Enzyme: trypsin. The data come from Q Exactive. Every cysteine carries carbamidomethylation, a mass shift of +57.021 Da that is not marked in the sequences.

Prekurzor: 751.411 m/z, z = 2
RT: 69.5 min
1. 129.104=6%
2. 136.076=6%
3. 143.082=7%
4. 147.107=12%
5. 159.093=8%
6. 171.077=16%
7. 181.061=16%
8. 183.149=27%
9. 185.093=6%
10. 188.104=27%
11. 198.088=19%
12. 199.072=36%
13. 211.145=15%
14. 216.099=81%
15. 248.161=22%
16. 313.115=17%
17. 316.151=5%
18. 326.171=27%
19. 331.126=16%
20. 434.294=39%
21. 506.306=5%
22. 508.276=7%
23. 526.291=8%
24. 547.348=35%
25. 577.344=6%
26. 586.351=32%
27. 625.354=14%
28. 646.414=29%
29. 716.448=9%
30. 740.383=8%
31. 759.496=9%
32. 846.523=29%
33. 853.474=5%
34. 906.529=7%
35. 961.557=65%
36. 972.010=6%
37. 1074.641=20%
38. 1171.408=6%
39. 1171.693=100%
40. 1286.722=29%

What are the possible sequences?
NTDPLDSLVISVTK
Match confidence: very strong, 99%

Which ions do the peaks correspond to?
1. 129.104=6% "?"
2. 136.076=6% "?"
3. 143.082=7% "?"
4. 147.107=12% "?"
5. 159.093=8% "?"
6. 171.077=16% "?"
7. 181.061=16% "?"
8. 183.149=27% "int PL-CO"
9. 185.093=6% "?"
10. 188.104=27% "a2"
11. 198.088=19% "b2-H2O"
12. 199.072=36% "b2-NH3"
13. 211.145=15% "int PL"
14. 216.099=81% "b2"
15. 248.161=22% "y2"
16. 313.115=17% "b3-H2O"
17. 316.151=5% "int LDS"
18. 326.171=27% "int DPL"
19. 331.126=16% "b3"
20. 434.294=39% "?"
21. 506.306=5% "?"
22. 508.276=7% "?"
23. 526.291=8% "int PLDSL"
24. 547.348=35% "y5"
25. 577.344=6% "y11-H2O²⁺"
26. 586.351=32% "y11²⁺"
27. 625.354=14% "int PLDSLV"
28. 646.414=29% "y6"
29. 716.448=9% "?"
30. 740.383=8% "?"
31. 759.496=9% "y7"
32. 846.523=29% "y8"
33. 853.474=5% "?"
34. 906.529=7% "?"
35. 961.557=65% "y9"
36. 972.010=6% "?"
37. 1074.641=20% "y10"
38. 1171.408=6% "?"
39. 1171.693=100% "y11"
40. 1286.722=29% "y12"

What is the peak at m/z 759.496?
mz=759.496; ion=y7; description=the last 7 residues (LVISVTK), charge 1+

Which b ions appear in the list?
b2 and b3.

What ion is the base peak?
m/z 1171.693 represents y11, namely the last 11 residues (PLDSLVISVTK), charge 1+.